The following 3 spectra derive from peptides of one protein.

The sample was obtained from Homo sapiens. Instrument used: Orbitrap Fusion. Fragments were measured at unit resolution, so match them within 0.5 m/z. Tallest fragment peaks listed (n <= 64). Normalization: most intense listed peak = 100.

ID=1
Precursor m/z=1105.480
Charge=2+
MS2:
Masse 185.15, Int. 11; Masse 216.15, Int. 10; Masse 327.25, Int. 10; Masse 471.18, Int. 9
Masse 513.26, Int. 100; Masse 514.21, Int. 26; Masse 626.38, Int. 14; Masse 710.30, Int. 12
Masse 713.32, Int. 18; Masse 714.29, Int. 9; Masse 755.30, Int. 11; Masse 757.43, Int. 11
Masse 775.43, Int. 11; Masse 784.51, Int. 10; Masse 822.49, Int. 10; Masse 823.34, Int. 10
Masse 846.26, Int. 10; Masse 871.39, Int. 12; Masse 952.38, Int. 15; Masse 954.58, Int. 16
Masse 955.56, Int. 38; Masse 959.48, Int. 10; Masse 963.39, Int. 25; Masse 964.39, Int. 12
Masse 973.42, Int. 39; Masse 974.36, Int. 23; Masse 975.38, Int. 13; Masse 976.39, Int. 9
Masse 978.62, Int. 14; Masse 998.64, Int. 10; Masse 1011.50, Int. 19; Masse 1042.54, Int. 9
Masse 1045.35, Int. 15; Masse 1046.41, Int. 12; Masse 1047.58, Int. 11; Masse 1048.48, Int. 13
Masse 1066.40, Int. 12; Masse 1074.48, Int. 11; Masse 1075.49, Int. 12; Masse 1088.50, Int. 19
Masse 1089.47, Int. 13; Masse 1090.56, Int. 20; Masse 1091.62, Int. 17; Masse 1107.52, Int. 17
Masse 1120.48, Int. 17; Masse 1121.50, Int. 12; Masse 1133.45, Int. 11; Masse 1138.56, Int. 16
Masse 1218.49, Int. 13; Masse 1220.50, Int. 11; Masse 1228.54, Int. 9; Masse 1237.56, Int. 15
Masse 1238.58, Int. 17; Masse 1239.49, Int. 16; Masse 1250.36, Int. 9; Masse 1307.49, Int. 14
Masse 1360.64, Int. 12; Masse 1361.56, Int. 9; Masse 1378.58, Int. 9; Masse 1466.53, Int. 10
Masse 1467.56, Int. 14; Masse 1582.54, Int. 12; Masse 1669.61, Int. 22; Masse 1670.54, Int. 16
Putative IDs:
- SQSPAASDC[Carbamidomethyl]SSSSSSASLPSSGR[Label:13C(6)15N(4)] (confidence 0.99)
Ions assigned: 185.15: y1; 216.15: b2; 471.18: b5; 513.26: y5; 626.38: y6; 713.32: y7; 714.29: y7 13C; 784.51: y8; 871.39: y9; 954.58: y20^2; 963.39: a10; 973.42: b10-H2O; 1045.35: y11; 1466.53: y15

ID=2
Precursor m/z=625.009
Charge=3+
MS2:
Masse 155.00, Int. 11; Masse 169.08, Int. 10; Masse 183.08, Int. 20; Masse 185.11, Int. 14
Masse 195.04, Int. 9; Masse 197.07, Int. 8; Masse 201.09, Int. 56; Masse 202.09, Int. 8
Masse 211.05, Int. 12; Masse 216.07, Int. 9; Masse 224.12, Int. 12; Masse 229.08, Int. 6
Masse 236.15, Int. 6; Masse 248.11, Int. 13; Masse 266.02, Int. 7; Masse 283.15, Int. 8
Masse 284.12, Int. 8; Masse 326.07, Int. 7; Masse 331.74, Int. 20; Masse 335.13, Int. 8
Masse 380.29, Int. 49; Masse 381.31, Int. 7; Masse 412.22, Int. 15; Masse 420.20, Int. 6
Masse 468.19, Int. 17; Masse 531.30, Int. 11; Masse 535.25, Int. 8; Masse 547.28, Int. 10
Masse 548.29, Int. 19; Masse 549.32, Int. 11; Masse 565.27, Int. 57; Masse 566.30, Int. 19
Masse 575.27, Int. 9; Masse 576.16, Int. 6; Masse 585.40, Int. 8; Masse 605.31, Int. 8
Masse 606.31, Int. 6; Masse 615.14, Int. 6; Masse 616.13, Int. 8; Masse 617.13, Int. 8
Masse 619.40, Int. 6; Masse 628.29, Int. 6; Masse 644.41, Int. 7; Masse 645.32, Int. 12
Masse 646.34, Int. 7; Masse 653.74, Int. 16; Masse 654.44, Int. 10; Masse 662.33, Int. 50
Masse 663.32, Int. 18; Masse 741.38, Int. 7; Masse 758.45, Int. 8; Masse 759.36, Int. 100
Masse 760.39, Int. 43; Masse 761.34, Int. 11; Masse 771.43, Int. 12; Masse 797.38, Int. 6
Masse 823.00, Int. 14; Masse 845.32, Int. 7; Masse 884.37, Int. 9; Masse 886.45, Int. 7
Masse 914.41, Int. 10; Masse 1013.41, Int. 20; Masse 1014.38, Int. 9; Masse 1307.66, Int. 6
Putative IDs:
- EVDSK[Label:13C(6)15N(2)]PVSQK[Label:13C(6)15N(2)]PPPPSEK[Label:13C(6)15N(2)] (confidence 0.99)
Ions assigned: 155.00: y1; 201.09: a2; 211.05: b2-H2O; 229.08: b2; 266.02: y2-H2O; 283.15: y5^2; 326.07: b3-H2O; 331.74: y6^2; 380.29: y7^2; 468.19: y4; 565.27: y5; 566.30: y5 13C; 605.31: y11^2; 644.41: y6-H2O; 653.74: y12^2; 662.33: y6; 663.32: y6 13C; 741.38: y7-H2O; 759.36: y7; 760.39: y7 13C; 823.00: y15^2

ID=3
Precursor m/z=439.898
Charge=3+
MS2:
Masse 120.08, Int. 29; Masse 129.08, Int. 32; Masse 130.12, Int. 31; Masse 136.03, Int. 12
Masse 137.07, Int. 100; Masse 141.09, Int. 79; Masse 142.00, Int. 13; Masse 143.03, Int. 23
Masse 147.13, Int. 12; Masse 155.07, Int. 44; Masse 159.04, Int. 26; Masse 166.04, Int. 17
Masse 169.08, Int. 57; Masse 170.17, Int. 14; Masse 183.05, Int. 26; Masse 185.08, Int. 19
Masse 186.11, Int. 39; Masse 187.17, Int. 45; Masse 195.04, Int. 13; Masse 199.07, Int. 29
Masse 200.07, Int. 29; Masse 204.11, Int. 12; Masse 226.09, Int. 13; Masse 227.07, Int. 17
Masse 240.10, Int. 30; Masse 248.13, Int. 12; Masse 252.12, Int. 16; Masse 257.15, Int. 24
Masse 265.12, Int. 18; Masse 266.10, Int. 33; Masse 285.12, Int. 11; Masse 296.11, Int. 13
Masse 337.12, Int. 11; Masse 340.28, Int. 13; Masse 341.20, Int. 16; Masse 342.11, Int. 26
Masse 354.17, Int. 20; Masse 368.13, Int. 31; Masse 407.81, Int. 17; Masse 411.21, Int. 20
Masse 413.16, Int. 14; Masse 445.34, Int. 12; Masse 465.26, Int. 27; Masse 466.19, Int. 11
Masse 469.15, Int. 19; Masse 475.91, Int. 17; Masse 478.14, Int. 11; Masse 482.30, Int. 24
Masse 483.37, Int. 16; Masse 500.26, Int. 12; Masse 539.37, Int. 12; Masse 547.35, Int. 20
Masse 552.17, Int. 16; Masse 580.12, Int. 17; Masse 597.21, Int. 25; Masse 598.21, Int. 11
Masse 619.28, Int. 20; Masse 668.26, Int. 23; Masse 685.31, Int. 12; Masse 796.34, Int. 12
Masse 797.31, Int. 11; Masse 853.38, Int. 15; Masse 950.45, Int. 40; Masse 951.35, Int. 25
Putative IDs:
- PAAQPSFHQAQK[Label:13C(6)15N(2)] (confidence 0.99)
Ions assigned: 120.08: immonium F; 137.07: y1-H2O; 141.09: a2; 155.07: y1; 169.08: b2; 240.10: b3; 265.12: y2-H2O; 266.10: y2-NH3; 337.12: y3-NH3; 354.17: y3; 368.13: b4; 465.26: b5; 466.19: b5 13C; 475.91: y8^2; 482.30: y4; 552.17: b6; 619.28: y5; 853.38: y7; 950.45: y8; 951.35: y8 13C

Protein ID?
BAG family molecular chaperone regulator 3 (BAG3, O95817).

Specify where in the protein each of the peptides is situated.
SQSPAASDCSSSSSSASLPSSGR (171-193), PAAQPSFHQAQK (219-230), EVDSKPVSQKPPPPSEK (345-361).

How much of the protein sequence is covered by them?
They cover 52 of 575 residues (9%).